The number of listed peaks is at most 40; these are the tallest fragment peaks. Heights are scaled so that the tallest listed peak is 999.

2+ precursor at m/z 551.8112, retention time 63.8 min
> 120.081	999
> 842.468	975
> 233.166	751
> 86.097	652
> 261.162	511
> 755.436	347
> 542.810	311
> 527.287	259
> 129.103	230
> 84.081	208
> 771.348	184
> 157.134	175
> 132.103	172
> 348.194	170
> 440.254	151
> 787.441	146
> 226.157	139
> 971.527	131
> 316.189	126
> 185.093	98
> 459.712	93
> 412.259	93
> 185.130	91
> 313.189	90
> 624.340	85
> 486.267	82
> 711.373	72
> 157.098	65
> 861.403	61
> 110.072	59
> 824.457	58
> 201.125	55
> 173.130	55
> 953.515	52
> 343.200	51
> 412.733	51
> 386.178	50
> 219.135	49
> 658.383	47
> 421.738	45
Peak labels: y1 (132.103), y2 (219.135), y3 (316.189), y6 (658.383), y7 (755.436), y8 (842.468), y8++ (421.738), b2 (261.162), b3 (348.194), b7 (787.441), b9 (971.527), b9++ (486.267), y2-H2O (201.125), y8-H2O (824.457), y8-H2O++ (412.733), b9-H2O (953.515), a2 (233.166), precursor-H2O++ (542.810), internal-SP-CO (157.098), internal-SP (185.093), internal-PK (226.157), internal-SPK (313.189), internal-KVD (343.200), internal-SPKV (412.259), internal-PKVD (440.254), internal-PKVDPS (624.340), immonium K-NH3 (84.081), immonium L/I (86.097), immonium F (120.081)
Top candidate: FLSPKVDPSL (prob. 99%)
Modified residues: none | Precursor error: +0.8 ppm | Explained intensity: 83% | Backbone bonds with an ion: 6 of 9 | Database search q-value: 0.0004 | Protein's organism: Homo sapiens | Measured neutral mass: 1101.608 Da | Order not fixed by the main ion series: F1-L2, K5-D7

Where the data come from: The sample was taken from Homo sapiens. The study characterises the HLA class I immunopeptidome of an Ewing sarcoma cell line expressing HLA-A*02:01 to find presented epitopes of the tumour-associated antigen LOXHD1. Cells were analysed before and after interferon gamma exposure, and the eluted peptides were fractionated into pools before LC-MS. Experimental condition: run type: fraction series; strain: SK-N-MC expressing HLA-A*02:01; material: cells; health: Ewing sarcoma; treatment: interferon gamma; dose: 100 IU/mL; time: 24 h; extract: HLA class I peptides (bb7.2 immunoprecipitation); fraction: 10. No protease digestion was performed before the peptides were measured. These are HCD spectra acquired on Orbitrap Fusion.